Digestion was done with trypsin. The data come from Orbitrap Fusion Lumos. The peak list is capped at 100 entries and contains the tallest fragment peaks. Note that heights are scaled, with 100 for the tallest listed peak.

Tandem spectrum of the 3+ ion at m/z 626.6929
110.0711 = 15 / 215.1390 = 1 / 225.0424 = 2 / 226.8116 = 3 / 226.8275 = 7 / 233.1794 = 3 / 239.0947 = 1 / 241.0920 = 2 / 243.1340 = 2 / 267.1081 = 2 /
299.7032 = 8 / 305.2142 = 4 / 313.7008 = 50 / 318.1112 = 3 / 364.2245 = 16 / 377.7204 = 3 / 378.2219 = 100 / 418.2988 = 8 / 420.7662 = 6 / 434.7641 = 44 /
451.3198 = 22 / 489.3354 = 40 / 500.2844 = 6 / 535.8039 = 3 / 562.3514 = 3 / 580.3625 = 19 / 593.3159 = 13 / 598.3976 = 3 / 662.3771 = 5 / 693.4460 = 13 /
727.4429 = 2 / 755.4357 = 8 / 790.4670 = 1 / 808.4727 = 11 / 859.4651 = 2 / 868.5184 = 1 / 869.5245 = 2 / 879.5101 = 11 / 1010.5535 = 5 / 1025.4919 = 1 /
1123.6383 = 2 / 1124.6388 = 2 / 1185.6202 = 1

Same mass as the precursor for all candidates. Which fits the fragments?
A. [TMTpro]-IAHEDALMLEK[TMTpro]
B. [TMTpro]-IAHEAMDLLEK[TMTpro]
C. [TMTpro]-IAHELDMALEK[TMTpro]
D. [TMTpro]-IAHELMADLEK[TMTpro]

D fits best.

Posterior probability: 99%
Assignments: 451.32 -> y1, 580.36 -> y2, 693.45 -> y3, 808.47 -> y4, 879.51 -> y5, 1010.55 -> y6, 1123.64 -> y7, 418.30 -> b1, 489.34 -> b2, 313.70 -> b3^2+, 755.44 -> b4, 378.22 -> b4^2+, 868.52 -> b5, 434.76 -> b5^2+, 500.28 -> b6^2+, 535.80 -> b7^2+, 1185.62 -> b8, 593.32 -> b8^2+, 562.35 -> y2-18, 790.47 -> y4-18, 598.40 -> a3, 727.44 -> a4, 215.14 -> internal EL-28, 243.13 -> internal EL, 267.11 -> internal HE, 318.11 -> internal MAD, 110.07 -> imm(H), 305.21 -> cleaved tag, 1124.64 -> y7 isotope